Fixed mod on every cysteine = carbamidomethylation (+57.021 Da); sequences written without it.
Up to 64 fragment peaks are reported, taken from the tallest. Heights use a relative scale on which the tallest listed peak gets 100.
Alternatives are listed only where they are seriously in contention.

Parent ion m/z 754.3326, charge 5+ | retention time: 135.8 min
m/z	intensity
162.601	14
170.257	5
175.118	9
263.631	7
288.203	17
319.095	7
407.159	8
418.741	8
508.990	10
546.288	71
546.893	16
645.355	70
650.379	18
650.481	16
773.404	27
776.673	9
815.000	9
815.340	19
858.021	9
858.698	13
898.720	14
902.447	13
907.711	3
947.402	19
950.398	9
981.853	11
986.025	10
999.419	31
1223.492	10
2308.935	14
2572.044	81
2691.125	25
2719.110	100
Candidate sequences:
  SAKDSDDDEEVVHVDRDHFMDEFFEQVEEIR - very likely, 90%
Calculated mass: 3766.6329 Da; Precursor error: -1.7 ppm; Protein match: Syntaxin-1B (LOC113119657, A0A6P6RH79); Measured neutral mass: 3766.627 Da
Marked peaks:
ion	m/z
y1+	175.118
y2+	288.203
y4+	546.288
y5+	645.355
y6+	773.404
y7+	902.447
b20+++	776.673
b21+++	815.000
b22+	2572.044
b22+++	858.021
b23+	2719.110
a23+	2691.125
b21+++ 13C	815.340

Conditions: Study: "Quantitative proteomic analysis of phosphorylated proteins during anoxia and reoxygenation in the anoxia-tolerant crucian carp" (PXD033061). Organism(s): Carassius carassius. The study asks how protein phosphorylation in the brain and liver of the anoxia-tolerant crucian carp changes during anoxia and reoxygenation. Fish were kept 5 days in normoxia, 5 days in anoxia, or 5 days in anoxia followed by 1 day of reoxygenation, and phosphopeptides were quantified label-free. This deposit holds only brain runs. Brain tissue lysed, acetone-precipitated, reduced, alkylated and trypsin-digested; phosphopeptides enriched on TiO2; nano-LC C18 50 cm, 180 min gradient; Q Exactive data-dependent top-10 HCD, label-free quantitation. Experimental condition: material: brain; extract: phosphopeptides (TiO2 enrichment). The peptides result from digestion with trypsin. Spectra from Q Exactive.